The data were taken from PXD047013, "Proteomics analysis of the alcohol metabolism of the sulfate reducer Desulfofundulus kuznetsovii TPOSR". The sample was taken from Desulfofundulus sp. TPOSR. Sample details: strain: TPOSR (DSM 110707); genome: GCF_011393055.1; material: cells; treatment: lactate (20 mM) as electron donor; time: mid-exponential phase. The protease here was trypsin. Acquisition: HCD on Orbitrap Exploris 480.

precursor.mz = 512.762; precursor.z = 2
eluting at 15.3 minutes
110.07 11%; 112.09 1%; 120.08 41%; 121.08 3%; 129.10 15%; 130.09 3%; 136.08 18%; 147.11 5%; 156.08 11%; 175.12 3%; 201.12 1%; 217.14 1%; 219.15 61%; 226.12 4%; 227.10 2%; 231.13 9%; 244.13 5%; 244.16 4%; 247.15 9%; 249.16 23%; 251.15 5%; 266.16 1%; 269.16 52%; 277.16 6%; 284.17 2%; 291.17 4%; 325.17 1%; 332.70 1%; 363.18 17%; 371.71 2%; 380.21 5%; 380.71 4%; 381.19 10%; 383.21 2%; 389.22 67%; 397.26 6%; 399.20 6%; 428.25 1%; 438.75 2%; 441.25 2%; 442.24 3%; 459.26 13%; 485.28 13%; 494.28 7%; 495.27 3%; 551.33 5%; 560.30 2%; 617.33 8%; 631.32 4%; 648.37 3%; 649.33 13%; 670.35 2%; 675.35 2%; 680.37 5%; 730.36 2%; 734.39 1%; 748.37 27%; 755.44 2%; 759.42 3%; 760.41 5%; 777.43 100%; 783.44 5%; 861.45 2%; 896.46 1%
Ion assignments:
y1-H2O 129.10
y1-NH3 130.09
imm Y 136.08
y1 147.11
a2 249.16
b2 277.16
y3 291.17
y5-H2O 441.25
y5 459.26
y6 560.30
y7 617.33
y8-H2O 730.36
y8 748.37
y9 861.45
Peptide: YIMGTPASGK
Confidence: very strong
Not ruled out: n/a
Elemental formula: C45H73N11O14S | Share of listed intensity explained: 20% | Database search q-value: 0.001 | Neutral mass: 1023.509 Da | Peptide ends: one end was not made by the enzyme | Stretches of unproven order: P6-A7, S8-G9